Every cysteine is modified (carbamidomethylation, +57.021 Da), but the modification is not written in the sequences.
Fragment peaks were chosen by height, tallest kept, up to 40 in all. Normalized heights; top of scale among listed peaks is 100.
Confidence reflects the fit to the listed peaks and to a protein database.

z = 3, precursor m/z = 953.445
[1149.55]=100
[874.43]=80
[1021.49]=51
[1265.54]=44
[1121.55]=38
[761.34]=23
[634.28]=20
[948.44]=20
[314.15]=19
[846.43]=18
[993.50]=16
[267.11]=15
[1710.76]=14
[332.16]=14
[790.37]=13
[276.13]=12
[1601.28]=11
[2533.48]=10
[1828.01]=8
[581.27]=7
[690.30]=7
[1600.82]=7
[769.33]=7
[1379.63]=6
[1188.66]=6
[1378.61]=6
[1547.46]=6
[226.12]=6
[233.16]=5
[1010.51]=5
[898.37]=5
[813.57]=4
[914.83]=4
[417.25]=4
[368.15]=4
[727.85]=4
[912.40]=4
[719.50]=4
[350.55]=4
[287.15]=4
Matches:
1. FRCPEALFQPSFLGMESAGVHETTF (very likely, 90%)
Mods: only the fixed ones
Molecular formula: C129H188N32O38S2
Intensity explained: 79%
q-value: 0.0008
Protein match: Actin-2 (P53471)
Termini: one end was not made by the enzyme
Order taken from the database: F1-E5, P10-L13, G14-E16, S17-A18, G19-V20, H21-F25
Fragment ions:
[1149.55]=100 [b9]
[874.43]=80 [b7]
[1021.49]=51 [b8]
[1265.54]=44 [y12]
[1121.55]=38 [a9]
[761.34]=23 [b6]
[634.28]=20 [y5]
[948.44]=20 [y9]
[314.15]=19 [PSF-H2O internal]
[846.43]=18 [a7]
[993.50]=16 [a8]
[267.11]=15 [HE internal]
[1710.76]=14 [?]
[332.16]=14 [PSF internal]
[790.37]=13 [y7]
[276.13]=12 [FQ internal]
[1601.28]=11 [?]
[2533.48]=10 [?]
[1828.01]=8 [?]
[581.27]=7 [?]
[690.30]=7 [b5]
[1600.82]=7 [?]
[769.33]=7 [?]
[1379.63]=6 [?]
[1188.66]=6 [?]
[1378.61]=6 [?]
[1547.46]=6 [?]
[226.12]=6 [QP internal]
[233.16]=5 [?]
[1010.51]=5 [?]
[898.37]=5 [?]
[813.57]=4 [?]
[914.83]=4 [?]
[417.25]=4 [?]
[368.15]=4 [HET internal]
[727.85]=4 [?]
[912.40]=4 [?]
[719.50]=4 [?]
[350.55]=4 [?]
[287.15]=4 [b2-NH3]

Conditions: Sample organism: Schistosoma mansoni. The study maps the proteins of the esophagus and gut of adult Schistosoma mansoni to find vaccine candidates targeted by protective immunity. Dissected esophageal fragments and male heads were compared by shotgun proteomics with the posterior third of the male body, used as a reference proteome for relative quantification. The sample: material: esophageal fragment; time: adult, 45 days after mouse infection. The proteins had been digested by trypsin.